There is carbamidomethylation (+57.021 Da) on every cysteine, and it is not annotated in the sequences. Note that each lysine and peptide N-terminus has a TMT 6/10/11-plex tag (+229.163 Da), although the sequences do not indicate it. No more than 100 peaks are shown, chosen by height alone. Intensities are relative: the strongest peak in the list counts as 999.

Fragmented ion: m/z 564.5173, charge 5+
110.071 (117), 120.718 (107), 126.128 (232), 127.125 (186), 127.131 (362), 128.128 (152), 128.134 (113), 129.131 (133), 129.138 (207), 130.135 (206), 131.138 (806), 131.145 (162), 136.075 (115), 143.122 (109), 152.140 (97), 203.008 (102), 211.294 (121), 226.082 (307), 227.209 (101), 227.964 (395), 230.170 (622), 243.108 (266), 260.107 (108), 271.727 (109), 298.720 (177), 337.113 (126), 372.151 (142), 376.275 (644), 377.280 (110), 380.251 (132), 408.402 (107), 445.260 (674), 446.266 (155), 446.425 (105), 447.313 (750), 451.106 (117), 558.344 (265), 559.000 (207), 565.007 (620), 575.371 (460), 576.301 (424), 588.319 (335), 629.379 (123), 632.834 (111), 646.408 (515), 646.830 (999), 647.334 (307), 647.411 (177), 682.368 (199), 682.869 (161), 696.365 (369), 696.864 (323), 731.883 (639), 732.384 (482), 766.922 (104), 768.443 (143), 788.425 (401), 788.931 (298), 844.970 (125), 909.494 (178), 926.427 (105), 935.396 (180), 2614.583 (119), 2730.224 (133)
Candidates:
1. TNMEDDKVALLENQLAQAK (99%)
PTMs: only the fixed ones | Mass error: -0.5 ppm | Matched intensity: 75% | Bond coverage: 14 of 18 | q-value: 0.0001 | Stretches of unproven order: T1-N2, E4-D6, N13-Q14
Fragment assignments: 126.128 is tag reporter; 127.125 is tag reporter; 127.131 is tag reporter; 128.128 is tag reporter; 128.134 is tag reporter; 129.131 is tag reporter; 129.138 is tag reporter; 130.135 is tag reporter; 131.138 is tag reporter; 131.145 is tag reporter; 230.170 is tag ion; 243.108 is internal NQ; 372.151 is internal ENQ; 376.275 is y_1+; 377.280 is y_1+ 13C; 380.251 is y_5++; 445.260 is b_2+; 446.266 is b_2+ 13C; 447.313 is y_2+; 558.344 is y_3-NH3+; 575.371 is y_3+; 576.301 is b_3+; 588.319 is internal DDK; 629.379 is y_4-NH3+; 646.408 is y_4+; 646.830 is b_7++; 647.334 is b_7++ 13C; 647.411 is y_4+ 13C; 696.365 is b_8++; 696.864 is b_8++ 13C; 731.883 is b_9++; 732.384 is b_9++ 13C; 788.425 is b_10++; 788.931 is b_10++ 13C; 844.970 is b_11++; 909.494 is b_12++; 935.396 is b_6+

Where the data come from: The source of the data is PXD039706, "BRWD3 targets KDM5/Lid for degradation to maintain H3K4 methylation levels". Sampled organism(s): Drosophila melanogaster. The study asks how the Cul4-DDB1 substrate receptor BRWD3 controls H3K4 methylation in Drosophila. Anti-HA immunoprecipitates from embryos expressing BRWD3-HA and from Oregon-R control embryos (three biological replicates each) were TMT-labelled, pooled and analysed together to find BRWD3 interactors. Sample details: material: embryos; time: 18-24 h after egg laying; extract: anti-HA immunoprecipitation; mixed conditions: BRWD3-HA IP and Oregon-R control IP, 3 replicates each. Protease used: trypsin. Mass spectrometer: Orbitrap Fusion. Fragmentation method: HCD.